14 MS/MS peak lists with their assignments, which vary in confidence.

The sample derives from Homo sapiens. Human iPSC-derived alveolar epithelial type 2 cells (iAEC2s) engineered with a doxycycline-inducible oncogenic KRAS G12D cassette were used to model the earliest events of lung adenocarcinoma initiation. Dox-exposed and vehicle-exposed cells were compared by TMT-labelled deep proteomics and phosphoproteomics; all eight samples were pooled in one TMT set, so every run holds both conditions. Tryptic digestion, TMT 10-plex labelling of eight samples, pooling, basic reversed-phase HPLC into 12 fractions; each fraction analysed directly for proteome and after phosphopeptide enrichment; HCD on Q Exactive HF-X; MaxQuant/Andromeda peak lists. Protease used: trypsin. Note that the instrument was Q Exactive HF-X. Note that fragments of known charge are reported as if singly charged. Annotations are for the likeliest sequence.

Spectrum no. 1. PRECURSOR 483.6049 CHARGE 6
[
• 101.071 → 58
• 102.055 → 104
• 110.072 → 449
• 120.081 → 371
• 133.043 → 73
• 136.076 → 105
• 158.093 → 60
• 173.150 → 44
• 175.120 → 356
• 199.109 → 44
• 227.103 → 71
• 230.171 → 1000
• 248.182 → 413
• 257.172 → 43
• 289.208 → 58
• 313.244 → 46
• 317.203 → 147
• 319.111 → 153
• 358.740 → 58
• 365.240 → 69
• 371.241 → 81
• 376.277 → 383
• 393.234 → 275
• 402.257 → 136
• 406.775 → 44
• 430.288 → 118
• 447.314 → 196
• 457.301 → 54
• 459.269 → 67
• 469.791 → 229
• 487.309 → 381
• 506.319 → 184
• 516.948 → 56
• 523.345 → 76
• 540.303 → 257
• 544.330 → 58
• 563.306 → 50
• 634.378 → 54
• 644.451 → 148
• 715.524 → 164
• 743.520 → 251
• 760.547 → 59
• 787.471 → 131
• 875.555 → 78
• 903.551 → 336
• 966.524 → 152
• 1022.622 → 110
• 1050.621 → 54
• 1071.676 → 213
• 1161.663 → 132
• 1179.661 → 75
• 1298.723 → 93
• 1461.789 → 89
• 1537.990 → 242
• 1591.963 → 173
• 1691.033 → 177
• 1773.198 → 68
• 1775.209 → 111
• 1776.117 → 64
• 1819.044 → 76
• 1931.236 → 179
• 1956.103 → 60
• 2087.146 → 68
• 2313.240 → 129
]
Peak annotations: [(175.120, "y1"), (1161.663, "y7"), (1298.723, "y8"), (1461.789, "y9"), (1819.044, "y10"), (1956.103, "y11"), (2087.146, "y12"), (2313.240, "y14"), (317.203, "b1"), (430.288, "b2"), (487.309, "b3"), (158.093, "y1-NH3"), (289.208, "a1"), (102.055, "imm. E"), (110.072, "imm. H"), (133.043, "imm. C(cam)"), (136.076, "imm. Y"), (230.171, "cleaved tag")]
Rank 1: (tmt)-SIGPPEMHK(tmt)YHC(cam)ELK(tmt)NLR (confident, 99%)
Calculated monoisotopic mass: 2895.5820 Da | Share of listed intensity explained: 36% | Protein match: Structural maintenance of chromosomes protein 5 (SMC5, Q8IY18)

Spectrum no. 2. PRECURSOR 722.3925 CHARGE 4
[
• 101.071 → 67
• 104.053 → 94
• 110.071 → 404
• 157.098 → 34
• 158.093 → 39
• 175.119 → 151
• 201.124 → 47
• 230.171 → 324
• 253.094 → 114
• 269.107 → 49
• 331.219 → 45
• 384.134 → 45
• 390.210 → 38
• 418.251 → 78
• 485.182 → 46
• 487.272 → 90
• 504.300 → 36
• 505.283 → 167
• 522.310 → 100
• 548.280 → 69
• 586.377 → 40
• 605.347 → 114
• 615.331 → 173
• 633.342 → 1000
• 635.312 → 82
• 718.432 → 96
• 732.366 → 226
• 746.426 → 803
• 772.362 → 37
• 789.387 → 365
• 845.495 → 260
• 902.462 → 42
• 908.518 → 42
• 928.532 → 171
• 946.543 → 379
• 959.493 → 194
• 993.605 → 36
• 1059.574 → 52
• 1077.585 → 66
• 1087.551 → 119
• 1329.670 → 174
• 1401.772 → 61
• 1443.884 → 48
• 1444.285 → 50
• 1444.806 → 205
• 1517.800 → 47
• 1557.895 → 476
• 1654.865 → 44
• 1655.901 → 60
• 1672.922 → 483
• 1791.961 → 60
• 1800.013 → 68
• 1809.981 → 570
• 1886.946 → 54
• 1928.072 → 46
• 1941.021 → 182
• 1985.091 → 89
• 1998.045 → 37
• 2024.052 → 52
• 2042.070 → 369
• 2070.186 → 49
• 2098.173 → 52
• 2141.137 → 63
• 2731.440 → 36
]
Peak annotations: [(175.119, "y1"), (390.210, "y4"), (548.280, "y6"), (635.312, "y7"), (732.366, "y8"), (789.387, "y9"), (959.493, "y11"), (1087.551, "y12"), (1444.806, "y13"), (1557.895, "y14"), (1672.922, "y15"), (1809.981, "y16"), (1941.021, "y17"), (2042.070, "y18"), (2141.137, "y19"), (331.219, "b1"), (418.251, "b2"), (505.283, "b3"), (633.342, "b4"), (746.426, "b5"), (845.495, "b6"), (946.543, "b7"), (1077.585, "b8"), (1329.670, "b10"), (1800.013, "b12"), (1928.072, "b13"), (1985.091, "b14"), (2098.173, "b15"), (158.093, "y1-NH3"), (772.362, "y9-NH3"), (1655.901, "y15-NH3"), (1791.961, "y16-H2O"), (2024.052, "y18-H2O"), (487.272, "b3-H2O"), (615.331, "b4-H2O"), (928.532, "b7-H2O"), (1059.574, "b8-H2O"), (605.347, "a4"), (718.432, "a5"), (2070.186, "a15"), (201.124, "internal VT"), (253.094, "internal HD"), (269.107, "internal MH"), (384.134, "internal MHD"), (485.182, "internal TMHD"), (586.377, "internal DLK(tmt)"), (101.071, "imm. Q"), (104.053, "imm. M"), (110.071, "imm. H"), (230.171, "cleaved tag")]
Rank 1: (tmt)-TSSQLVTMHDLK(tmt)QGLGPSGTSGAR (confident, 99%)
Calculated monoisotopic mass: 2885.5435 Da | Share of listed intensity explained: 93% | Protein match: General transcription factor 3C polypeptide 5 (GTF3C5, Q9Y5Q8)

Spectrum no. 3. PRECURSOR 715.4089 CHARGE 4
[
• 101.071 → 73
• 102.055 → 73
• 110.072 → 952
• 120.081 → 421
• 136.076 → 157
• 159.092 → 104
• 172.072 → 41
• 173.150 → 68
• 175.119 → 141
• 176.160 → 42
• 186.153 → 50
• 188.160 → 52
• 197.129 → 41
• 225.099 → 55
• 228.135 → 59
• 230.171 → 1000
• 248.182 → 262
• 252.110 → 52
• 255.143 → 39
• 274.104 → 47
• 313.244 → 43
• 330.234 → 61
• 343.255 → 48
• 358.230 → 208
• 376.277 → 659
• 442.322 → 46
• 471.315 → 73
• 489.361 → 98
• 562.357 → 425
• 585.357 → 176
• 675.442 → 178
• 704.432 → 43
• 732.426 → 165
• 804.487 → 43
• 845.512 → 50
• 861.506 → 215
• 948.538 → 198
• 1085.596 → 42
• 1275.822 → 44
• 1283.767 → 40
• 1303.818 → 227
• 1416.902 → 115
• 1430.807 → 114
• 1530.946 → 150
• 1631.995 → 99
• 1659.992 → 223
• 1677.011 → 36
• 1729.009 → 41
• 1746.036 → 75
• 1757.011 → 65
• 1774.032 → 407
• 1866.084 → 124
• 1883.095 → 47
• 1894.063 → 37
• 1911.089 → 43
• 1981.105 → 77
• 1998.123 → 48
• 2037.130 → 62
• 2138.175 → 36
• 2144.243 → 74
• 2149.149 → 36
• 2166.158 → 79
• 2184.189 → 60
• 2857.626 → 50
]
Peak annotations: [(376.277, "y1"), (562.357, "y2"), (675.442, "y3"), (804.487, "y4"), (861.506, "y5"), (948.538, "y6"), (1085.596, "y7"), (358.230, "b1"), (471.315, "b2"), (585.357, "b3"), (732.426, "b4"), (845.512, "b5"), (1303.818, "b7"), (1416.902, "b8"), (1530.946, "b9"), (1659.992, "b10"), (1774.032, "b11"), (1911.089, "b12"), (1998.123, "b13"), (2184.189, "b15"), (1757.011, "b11-NH3"), (1894.063, "b12-NH3"), (1981.105, "b13-NH3"), (2037.130, "b14-H2O"), (330.234, "a1"), (704.432, "a4"), (1275.822, "a7"), (1631.995, "a10"), (1746.036, "a11"), (1883.095, "a12"), (225.099, "internal HS"), (228.135, "internal LN"), (252.110, "internal NH"), (274.104, "internal SGE"), (101.071, "imm. Q"), (102.055, "imm. E"), (110.072, "imm. H"), (120.081, "imm. F"), (159.092, "imm. W"), (230.171, "cleaved tag")]
Rank 1: (tmt)-QLNFLTK(tmt)LNENHSGELWK(tmt) (confident, 99%)
Calculated monoisotopic mass: 2857.6059 Da | Share of listed intensity explained: 80% | Protein match: Scaffold protein ILK (ILK, Q13418)

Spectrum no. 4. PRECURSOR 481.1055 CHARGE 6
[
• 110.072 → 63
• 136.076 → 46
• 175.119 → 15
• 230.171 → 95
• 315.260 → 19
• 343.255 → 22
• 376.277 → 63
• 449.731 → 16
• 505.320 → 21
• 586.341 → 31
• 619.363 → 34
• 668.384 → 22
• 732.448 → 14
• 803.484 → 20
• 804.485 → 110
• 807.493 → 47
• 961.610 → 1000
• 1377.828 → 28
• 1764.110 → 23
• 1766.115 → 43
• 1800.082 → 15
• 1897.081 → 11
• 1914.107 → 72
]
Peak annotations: [(376.277, "y1"), (505.320, "y2"), (668.384, "y3"), (1914.107, "b11"), (1897.081, "b11-NH3"), (110.072, "imm. H"), (136.076, "imm. Y"), (230.171, "cleaved tag")]
Rank 1: (tmt)-K(tmt)RPANEK(tmt)ATDDYHYEK(tmt) (probable, 90%)
Calculated monoisotopic mass: 2880.5905 Da | Share of listed intensity explained: 21% | Protein match: Splicing factor C9orf78 (C9orf78, Q9NZ63)

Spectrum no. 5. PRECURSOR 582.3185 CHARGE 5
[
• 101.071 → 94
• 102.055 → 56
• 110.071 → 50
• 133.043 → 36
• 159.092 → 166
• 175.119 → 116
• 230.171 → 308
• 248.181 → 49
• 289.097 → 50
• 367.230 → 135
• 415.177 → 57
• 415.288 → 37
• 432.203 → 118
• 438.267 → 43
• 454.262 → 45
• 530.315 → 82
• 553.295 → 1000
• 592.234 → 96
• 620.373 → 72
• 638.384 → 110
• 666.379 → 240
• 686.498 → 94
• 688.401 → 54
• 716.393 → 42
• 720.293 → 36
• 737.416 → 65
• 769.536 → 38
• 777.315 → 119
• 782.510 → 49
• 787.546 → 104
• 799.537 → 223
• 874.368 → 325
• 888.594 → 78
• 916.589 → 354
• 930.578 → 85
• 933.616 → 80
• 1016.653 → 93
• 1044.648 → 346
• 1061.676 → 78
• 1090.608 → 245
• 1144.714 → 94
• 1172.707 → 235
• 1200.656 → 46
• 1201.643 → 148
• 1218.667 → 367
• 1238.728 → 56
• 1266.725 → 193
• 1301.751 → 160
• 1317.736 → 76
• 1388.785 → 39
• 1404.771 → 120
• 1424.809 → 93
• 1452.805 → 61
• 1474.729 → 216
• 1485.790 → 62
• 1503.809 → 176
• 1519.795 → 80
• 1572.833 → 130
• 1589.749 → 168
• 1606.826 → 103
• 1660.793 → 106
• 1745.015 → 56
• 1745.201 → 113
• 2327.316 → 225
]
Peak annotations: [(175.119, "y1"), (799.537, "y5"), (930.578, "y6"), (1090.608, "y7"), (1218.667, "y8"), (1317.736, "y9"), (1404.771, "y10"), (1519.795, "y11"), (1606.826, "y12"), (686.498, "b2"), (787.546, "b3"), (916.589, "b4"), (1044.648, "b5"), (1172.707, "b6"), (1301.751, "b7"), (1388.785, "b8"), (1503.809, "b9"), (782.510, "y5-NH3"), (1201.643, "y8-NH3"), (769.536, "b3-H2O"), (1485.790, "b9-H2O"), (1572.833, "b10-H2O"), (888.594, "a4"), (1016.653, "a5"), (1144.714, "a6"), (101.071, "imm. Q"), (102.055, "imm. E"), (133.043, "imm. C(cam)"), (230.171, "cleaved tag")]
Rank 1: (tmt)-VK(tmt)TEQQESDSVQC(cam)MPVAK(tmt)R (confident, 99%)
Calculated monoisotopic mass: 2906.5562 Da | Share of listed intensity explained: 48% | Protein match: Nucleus accumbens-associated protein 1 (NACC1, Q96RE7)

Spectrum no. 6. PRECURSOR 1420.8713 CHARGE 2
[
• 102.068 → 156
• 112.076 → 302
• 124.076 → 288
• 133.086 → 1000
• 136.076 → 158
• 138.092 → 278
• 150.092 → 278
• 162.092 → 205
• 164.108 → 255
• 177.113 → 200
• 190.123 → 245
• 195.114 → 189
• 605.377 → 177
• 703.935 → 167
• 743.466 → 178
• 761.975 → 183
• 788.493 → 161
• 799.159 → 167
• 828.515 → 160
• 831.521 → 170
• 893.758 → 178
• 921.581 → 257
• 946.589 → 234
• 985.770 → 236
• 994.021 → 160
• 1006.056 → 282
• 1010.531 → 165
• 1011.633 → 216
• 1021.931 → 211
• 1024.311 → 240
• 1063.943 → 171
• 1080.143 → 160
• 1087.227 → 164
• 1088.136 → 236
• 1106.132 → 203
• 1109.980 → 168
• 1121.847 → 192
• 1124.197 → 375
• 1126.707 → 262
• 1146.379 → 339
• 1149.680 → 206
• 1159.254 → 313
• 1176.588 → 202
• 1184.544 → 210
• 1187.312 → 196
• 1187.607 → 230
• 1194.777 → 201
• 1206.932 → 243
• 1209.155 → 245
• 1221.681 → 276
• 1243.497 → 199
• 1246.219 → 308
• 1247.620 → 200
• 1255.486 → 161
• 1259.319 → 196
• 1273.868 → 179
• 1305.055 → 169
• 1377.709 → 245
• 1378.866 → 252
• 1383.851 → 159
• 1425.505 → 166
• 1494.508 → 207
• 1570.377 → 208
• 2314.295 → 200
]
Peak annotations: none made
Rank 1: unknown

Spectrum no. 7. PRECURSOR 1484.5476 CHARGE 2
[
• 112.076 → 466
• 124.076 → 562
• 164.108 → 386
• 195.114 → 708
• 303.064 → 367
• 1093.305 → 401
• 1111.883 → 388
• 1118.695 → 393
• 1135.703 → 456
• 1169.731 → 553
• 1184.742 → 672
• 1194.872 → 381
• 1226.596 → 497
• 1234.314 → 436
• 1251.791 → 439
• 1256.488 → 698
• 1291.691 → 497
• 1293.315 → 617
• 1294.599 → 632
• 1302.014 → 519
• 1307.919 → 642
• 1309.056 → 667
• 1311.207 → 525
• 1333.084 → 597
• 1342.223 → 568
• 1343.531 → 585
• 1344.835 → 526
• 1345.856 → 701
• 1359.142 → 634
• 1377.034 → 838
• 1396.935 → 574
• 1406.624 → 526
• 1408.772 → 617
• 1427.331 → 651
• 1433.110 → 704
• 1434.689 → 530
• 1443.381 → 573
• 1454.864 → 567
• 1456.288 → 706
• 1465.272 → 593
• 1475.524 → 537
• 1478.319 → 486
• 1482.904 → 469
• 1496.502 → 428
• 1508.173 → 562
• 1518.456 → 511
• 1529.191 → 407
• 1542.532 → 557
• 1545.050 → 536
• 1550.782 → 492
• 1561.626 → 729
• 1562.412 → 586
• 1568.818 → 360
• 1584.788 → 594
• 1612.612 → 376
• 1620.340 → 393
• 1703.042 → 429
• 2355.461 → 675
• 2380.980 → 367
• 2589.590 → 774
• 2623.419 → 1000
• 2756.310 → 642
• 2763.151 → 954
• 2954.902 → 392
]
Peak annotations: none made
Rank 1: no peptide assigned

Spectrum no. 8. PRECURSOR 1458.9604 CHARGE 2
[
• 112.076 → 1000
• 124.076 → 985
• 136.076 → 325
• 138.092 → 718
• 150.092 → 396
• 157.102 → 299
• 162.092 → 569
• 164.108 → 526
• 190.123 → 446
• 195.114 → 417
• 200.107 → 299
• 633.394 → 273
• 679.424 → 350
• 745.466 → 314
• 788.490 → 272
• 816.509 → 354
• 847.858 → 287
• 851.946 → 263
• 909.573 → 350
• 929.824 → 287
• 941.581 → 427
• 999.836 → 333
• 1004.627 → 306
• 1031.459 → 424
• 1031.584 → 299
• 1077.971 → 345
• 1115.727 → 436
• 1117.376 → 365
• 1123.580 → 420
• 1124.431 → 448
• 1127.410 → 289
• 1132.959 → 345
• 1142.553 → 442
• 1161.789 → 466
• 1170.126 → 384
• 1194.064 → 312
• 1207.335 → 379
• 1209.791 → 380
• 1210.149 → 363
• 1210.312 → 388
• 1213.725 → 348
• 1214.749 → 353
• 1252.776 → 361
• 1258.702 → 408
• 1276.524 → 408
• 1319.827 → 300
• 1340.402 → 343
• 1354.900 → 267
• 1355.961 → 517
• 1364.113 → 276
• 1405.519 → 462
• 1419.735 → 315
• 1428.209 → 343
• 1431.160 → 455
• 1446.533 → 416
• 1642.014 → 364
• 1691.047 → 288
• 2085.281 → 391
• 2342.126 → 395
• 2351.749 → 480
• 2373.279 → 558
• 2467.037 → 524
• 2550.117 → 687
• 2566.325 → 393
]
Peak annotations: none made
Rank 1: unassigned

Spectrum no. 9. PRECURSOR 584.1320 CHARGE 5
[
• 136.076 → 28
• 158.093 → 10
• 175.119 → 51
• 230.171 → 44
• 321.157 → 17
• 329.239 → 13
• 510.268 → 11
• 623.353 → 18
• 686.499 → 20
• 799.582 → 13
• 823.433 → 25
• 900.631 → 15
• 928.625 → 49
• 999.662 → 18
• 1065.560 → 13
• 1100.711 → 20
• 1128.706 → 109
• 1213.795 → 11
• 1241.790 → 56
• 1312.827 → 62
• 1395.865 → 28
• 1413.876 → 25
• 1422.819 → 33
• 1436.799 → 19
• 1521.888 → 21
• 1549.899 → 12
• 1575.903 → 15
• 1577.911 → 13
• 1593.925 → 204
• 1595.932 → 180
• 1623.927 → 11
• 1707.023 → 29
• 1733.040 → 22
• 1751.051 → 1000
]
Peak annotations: [(175.119, "y1"), (1065.560, "b14++"), (158.093, "y1-NH3"), (136.076, "imm. Y"), (230.171, "cleaved tag")]
Rank 1: (tmt)-QHPQAHVDIYEK(tmt)QPVPFGLVR (possible, 60%)

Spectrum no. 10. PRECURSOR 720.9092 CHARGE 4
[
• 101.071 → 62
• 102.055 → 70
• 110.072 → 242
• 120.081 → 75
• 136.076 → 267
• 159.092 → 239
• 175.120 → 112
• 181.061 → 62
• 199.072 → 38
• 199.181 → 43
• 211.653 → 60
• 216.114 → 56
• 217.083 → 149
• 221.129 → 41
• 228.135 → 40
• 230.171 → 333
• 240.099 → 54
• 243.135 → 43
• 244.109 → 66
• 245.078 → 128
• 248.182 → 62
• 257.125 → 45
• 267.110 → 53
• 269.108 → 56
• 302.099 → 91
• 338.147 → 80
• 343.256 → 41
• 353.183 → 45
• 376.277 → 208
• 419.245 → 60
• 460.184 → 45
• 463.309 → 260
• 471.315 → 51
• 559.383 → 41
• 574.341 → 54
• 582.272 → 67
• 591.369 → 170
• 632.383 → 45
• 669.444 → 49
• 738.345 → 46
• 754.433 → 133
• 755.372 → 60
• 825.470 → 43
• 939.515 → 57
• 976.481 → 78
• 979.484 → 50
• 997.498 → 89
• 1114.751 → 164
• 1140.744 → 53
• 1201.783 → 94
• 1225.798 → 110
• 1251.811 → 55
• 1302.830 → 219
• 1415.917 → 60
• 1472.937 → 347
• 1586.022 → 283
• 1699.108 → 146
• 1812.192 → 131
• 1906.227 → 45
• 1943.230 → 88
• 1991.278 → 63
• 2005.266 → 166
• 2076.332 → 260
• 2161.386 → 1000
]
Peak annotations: none made
Rank 1: no peptide assigned

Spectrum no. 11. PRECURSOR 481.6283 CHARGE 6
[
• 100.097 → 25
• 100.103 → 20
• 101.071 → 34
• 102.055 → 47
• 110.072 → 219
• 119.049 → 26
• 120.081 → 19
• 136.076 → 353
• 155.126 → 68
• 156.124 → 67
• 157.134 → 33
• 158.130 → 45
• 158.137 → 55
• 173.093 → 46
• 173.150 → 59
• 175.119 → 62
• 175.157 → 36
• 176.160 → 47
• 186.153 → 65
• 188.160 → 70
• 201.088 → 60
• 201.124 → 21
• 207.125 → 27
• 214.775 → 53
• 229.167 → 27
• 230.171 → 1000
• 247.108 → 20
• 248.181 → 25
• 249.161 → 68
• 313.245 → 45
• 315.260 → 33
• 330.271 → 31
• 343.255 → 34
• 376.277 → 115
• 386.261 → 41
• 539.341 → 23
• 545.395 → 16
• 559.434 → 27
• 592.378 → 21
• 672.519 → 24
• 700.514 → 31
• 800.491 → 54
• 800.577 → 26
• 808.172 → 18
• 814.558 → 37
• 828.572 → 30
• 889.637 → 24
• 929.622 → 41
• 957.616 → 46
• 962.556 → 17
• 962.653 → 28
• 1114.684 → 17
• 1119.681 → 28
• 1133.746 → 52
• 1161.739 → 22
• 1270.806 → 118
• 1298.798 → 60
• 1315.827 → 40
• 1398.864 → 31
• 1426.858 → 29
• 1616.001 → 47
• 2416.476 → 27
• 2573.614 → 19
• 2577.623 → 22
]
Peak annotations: none made
Rank 1: not identified

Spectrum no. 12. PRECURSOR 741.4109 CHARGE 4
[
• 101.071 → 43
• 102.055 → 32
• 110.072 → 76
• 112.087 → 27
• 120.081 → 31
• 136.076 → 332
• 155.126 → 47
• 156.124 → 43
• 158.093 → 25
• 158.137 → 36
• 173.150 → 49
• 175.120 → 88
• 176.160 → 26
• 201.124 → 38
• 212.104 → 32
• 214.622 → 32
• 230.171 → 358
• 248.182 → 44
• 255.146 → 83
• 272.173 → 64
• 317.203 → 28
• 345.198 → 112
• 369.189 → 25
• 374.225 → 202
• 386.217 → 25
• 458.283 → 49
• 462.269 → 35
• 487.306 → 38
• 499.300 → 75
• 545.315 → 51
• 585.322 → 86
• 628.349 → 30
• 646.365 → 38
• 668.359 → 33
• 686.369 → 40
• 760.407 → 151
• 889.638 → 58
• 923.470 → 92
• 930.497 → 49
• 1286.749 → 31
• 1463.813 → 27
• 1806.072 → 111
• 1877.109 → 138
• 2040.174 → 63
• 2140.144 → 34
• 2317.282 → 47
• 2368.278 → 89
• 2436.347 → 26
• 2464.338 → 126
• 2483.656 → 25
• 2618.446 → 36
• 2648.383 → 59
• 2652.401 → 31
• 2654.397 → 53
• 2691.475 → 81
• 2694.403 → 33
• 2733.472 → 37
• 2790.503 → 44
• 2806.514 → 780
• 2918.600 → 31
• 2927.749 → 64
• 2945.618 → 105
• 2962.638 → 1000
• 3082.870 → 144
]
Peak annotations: [(175.120, "y1"), (272.173, "y2"), (386.217, "y3"), (499.300, "y4"), (628.349, "y5"), (1806.072, "y11"), (1877.109, "y12"), (2040.174, "y13"), (2317.282, "y15"), (2618.446, "y18"), (345.198, "b1"), (458.283, "b2"), (545.315, "b3"), (646.365, "b4"), (760.407, "b5"), (923.470, "b6"), (2464.338, "b15"), (2691.475, "b17"), (158.093, "y1-NH3"), (255.146, "y2-NH3"), (369.189, "y3-NH3"), (317.203, "a1"), (2436.347, "a15"), (2962.638, "p"), (101.071, "imm. Q"), (102.055, "imm. E"), (112.087, "imm. R-NH3"), (120.081, "imm. F"), (136.076, "imm. Y"), (230.171, "cleaved tag")]
Rank 1: (tmt)-DISTNYYASQK(tmt)K(tmt)TFEINPR (confident, 99%)
Calculated monoisotopic mass: 2961.6169 Da | Share of listed intensity explained: 57% | Protein match: Endoplasmin (HSP90B1, P14625)

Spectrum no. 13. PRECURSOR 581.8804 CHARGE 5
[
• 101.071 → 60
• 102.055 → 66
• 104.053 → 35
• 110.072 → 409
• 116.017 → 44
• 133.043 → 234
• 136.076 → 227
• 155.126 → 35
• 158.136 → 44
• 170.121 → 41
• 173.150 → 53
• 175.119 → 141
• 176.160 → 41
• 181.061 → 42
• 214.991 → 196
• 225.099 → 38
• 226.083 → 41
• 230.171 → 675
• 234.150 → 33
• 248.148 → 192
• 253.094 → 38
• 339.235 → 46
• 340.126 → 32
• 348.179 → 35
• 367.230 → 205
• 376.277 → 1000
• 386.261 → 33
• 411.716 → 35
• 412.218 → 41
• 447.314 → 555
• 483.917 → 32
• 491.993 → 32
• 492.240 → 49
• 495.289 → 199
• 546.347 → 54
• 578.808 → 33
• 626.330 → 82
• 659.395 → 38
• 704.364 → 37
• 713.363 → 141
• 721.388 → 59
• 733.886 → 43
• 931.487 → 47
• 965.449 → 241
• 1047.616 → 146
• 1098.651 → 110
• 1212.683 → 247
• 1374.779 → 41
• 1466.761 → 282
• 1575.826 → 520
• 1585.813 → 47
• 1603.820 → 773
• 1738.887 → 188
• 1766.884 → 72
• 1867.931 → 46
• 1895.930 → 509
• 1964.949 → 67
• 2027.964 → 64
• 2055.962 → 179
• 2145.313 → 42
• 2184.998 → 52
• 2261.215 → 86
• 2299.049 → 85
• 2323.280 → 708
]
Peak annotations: [(376.277, "y1"), (447.314, "y2"), (721.388, "y4"), (367.230, "b1"), (495.289, "b2"), (248.148, "b2++"), (626.330, "b3"), (713.363, "b4"), (965.449, "b6"), (1466.761, "b9"), (733.886, "b9++"), (1603.820, "b10"), (1766.884, "b11"), (1895.930, "b12"), (2055.962, "b13"), (2184.998, "b14"), (2299.049, "b15"), (704.364, "y4-NH3"), (348.179, "b4-H2O++"), (1585.813, "b10-H2O"), (339.235, "a1"), (1575.826, "a10"), (1738.887, "a11"), (1867.931, "a12"), (2027.964, "a13"), (225.099, "internal SH"), (253.094, "internal HD"), (340.126, "internal SHD"), (101.071, "imm. Q"), (102.055, "imm. E"), (104.053, "imm. M"), (110.072, "imm. H"), (133.043, "imm. C(cam)"), (136.076, "imm. Y"), (230.171, "cleaved tag")]
Rank 1: (tmt)-HQMSHDSGK(tmt)HYEC(cam)ENC(cam)AK(tmt) (confident, 99%)
Calculated monoisotopic mass: 2904.3674 Da | Share of listed intensity explained: 75% | Protein match: Histone-lysine N-methyltransferase MECOM (MECOM, Q03112)

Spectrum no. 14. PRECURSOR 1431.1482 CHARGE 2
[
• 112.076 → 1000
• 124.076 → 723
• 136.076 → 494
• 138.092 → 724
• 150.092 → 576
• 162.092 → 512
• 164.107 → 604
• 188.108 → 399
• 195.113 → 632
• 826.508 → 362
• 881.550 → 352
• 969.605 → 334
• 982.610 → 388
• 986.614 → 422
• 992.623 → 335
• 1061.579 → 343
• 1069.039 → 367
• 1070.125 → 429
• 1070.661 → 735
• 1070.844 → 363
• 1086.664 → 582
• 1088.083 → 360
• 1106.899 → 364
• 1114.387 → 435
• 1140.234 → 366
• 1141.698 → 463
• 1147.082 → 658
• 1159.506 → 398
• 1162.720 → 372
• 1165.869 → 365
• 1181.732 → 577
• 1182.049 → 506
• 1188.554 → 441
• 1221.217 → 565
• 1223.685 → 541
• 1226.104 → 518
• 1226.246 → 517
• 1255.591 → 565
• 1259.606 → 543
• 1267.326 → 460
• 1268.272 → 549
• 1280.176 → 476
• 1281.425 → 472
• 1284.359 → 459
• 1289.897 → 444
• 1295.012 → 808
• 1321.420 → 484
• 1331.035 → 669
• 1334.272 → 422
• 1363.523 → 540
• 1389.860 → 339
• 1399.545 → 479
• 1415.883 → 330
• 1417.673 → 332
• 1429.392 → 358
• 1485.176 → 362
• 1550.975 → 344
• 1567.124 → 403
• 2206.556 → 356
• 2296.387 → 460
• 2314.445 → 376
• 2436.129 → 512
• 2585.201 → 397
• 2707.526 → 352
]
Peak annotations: [(1417.673, "y11"), (1159.506, "y9-NH3"), (136.076, "imm. Y")]
Rank 1: (ac)-M(ox)AAAAAEEGMEPRALQYEQTLM(ox)YGR (possible, 45%); or (ac)-MAAAAAEEGM(ox)EPRALQYEQTLM(ox)YGR (unlikely, 10%)
Too few site-determining ions to place the modification firmly.